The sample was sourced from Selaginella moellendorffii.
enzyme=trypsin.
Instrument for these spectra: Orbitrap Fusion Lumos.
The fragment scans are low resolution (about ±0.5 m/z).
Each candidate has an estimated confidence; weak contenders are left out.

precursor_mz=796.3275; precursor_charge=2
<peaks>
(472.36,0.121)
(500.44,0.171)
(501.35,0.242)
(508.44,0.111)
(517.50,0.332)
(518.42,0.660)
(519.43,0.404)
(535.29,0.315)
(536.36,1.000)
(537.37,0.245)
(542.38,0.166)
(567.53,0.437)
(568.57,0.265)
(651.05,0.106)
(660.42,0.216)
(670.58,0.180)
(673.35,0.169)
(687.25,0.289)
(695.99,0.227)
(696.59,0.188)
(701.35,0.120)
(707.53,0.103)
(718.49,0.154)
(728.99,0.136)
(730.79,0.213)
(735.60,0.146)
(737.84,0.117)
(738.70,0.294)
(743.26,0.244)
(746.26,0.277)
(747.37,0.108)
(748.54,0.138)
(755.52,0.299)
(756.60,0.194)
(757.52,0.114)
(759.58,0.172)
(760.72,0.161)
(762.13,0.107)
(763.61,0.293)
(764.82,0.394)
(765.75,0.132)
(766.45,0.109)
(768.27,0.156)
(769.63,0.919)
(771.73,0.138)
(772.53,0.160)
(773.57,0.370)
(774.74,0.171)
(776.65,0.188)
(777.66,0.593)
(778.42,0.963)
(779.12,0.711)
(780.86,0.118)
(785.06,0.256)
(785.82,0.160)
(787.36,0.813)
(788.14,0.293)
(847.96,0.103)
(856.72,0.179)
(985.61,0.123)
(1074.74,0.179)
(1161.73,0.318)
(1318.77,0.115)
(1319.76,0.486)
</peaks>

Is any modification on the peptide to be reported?
Yes. Modification list: dioxidation on W7 and oxidation on M13.

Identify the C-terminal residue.
R, arginine.

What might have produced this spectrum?
NSAGTSW(diox)GEQGYM(ox)R
Confidence: 0.85
Close rivals: none in contention

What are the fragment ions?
{"b6-H2O": 500.44, "b6-NH3": 501.35, "b6": 518.42, "y4": 542.38, "y11^2": 660.42, "y5": 670.58, "y12^2": 695.99, "b7-H2O": 718.49, "prec-H2O^2": 787.36, "y7": 856.72, "y8": 1074.74, "y9": 1161.73, "y11": 1319.76}

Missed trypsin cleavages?
Count: 0.

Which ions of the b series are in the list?
b6.

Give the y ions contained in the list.
y4, y5, y7, y8, y9, y11 and y12.

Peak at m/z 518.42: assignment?
The peak at m/z 518.42 is the ion b6, which here means the first 6 residues (NSAGTS), charge 1+.